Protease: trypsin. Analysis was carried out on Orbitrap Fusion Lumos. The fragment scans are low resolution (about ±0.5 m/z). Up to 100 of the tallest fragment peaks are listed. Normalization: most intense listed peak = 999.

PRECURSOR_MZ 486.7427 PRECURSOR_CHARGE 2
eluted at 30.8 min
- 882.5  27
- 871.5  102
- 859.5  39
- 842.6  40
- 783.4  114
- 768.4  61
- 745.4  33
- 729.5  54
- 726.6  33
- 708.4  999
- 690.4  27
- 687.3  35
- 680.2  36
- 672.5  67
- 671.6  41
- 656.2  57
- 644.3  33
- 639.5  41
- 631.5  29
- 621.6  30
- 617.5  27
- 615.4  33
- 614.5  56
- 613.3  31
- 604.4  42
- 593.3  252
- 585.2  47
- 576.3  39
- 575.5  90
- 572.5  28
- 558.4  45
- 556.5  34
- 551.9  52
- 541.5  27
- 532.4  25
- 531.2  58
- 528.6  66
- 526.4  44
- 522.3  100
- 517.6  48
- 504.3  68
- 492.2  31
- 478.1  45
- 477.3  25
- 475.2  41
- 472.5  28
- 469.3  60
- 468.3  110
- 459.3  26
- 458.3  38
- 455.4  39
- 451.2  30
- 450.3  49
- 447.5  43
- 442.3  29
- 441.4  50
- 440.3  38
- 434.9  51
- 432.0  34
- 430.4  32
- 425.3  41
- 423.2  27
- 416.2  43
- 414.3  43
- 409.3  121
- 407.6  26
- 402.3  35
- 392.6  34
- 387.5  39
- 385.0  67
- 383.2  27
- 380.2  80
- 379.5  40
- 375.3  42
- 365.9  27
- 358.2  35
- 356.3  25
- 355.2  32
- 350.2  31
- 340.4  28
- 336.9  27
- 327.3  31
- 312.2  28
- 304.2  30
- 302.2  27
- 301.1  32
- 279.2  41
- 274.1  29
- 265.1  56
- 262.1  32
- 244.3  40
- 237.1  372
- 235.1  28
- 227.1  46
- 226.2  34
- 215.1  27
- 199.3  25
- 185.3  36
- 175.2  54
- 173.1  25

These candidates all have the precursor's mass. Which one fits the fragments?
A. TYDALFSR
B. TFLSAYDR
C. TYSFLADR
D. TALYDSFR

Answer: A
Matches (b and y ions) = 10 for A, 2 for B, 5 for C and 5 for D.

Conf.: 99%
Labelled peaks: [(175.2, "y1"), (237.1, "a2"), (262.1, "y2"), (265.1, "b2"), (380.2, "b3"), (409.3, "y3"), (504.3, "y4-H2O"), (522.3, "y4"), (575.5, "y5-H2O"), (593.3, "y5"), (690.4, "y6-H2O"), (708.4, "y6"), (871.5, "y7")]